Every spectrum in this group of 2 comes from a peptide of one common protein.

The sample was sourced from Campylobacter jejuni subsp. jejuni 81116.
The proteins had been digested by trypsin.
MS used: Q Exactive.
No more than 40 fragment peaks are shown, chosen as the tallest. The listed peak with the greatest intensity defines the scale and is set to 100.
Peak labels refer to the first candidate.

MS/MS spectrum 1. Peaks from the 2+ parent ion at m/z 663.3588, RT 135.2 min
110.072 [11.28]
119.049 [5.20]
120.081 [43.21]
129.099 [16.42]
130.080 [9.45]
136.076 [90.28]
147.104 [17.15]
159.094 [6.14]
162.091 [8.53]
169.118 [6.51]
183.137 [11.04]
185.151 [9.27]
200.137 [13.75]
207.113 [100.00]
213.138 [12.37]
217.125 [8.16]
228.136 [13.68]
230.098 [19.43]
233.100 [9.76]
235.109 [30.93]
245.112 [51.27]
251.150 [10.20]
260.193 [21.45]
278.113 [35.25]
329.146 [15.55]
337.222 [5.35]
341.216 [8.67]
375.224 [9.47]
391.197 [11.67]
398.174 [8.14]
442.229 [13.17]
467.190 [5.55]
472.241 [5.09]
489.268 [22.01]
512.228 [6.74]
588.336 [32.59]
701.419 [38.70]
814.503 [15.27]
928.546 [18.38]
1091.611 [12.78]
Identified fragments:
m/z 207.11: a2
m/z 136.08: Y immonium
m/z 120.08: F immonium
m/z 701.42: y6
m/z 278.11: internal YN
m/z 588.34: y5
m/z 235.11: b2
m/z 489.27: y4
m/z 260.19: y2
m/z 928.55: y8
m/z 329.15: internal VND
m/z 814.50: y7
m/z 228.14: internal NI
m/z 442.23: internal IVND
m/z 1091.61: y9
m/z 391.20: internal YNI
m/z 375.22: y3
m/z 341.22: internal NII
m/z 398.17: b3
m/z 472.24: y4-NH3
Leading candidate: SFYNIIVNDLK [very high, 99%]

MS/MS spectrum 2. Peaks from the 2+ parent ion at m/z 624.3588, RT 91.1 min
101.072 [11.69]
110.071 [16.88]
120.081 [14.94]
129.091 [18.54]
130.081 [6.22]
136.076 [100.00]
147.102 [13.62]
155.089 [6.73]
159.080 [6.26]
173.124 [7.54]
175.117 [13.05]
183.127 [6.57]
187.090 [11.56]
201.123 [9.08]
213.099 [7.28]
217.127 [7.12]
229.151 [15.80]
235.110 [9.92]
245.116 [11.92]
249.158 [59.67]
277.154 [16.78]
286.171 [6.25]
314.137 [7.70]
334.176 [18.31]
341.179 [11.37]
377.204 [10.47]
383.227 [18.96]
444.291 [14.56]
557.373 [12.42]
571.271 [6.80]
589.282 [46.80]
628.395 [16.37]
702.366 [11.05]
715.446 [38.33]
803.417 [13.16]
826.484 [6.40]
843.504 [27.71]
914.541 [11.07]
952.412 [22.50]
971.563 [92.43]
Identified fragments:
m/z 136.08: Y immonium
m/z 971.56: y10
m/z 249.16: a2
m/z 715.45: y7
m/z 843.50: y8
m/z 334.18: b3
m/z 277.15: b2
m/z 444.29: y4
m/z 175.12: y1
m/z 557.37: y5
m/z 101.07: Q immonium
m/z 914.54: y9
m/z 826.48: y8-NH3
Leading candidate: YLGAQSALGVIR [very high, 99%]

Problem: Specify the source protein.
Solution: Tol-Pal system protein TolB (tolB, Q9PJ14).

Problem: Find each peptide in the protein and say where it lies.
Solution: SFYNIIVNDLK (50-60), YLGAQSALGVIR (370-381).

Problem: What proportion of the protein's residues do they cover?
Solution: 6% (23 of 402 residues).